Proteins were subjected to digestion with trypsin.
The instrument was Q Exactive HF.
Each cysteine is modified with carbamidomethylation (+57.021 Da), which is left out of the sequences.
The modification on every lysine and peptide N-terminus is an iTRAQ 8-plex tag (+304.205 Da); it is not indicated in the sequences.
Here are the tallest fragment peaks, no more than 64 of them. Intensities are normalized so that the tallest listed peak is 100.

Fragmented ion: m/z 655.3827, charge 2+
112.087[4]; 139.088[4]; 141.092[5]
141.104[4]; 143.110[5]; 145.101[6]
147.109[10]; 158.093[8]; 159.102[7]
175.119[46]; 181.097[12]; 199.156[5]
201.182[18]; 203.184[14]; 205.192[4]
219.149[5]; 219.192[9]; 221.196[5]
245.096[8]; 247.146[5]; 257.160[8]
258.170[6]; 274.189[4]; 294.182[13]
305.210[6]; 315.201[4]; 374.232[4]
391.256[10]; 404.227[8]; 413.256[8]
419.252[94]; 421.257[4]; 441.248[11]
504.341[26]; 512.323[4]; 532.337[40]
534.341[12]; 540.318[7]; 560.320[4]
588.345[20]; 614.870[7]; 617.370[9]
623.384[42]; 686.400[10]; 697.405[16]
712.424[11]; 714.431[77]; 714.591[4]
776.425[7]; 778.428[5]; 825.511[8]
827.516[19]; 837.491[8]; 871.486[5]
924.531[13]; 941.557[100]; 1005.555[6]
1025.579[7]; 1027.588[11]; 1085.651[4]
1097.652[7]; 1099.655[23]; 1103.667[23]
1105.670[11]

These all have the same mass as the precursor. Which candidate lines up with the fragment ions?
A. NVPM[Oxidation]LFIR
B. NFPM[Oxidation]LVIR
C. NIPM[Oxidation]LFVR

The peptide is NIPM[Oxidation]LFVR (C). How many b and y ions does each candidate match? 2 for A, 2 for B and 8 for C.

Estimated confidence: near certain, 99%
Matched peaks: 419.252 = b1; 714.431 = y6-CH4SO; 175.119 = y1; 623.384 = precursor-CH4SO²⁺; 532.337 = b2; 504.341 = a2; 827.516 = y7-CH4SO; 534.341 = y4; 391.256 = a1; 257.160 = y2-NH3; 825.511 = b5-CH4SO; 404.227 = y3-NH3; 158.093 = y1-NH3; 776.425 = b4; 871.486 = b5-H2O; 778.428 = y6; 421.257 = y3; 274.189 = y2; 112.087 = Imm-R-NH3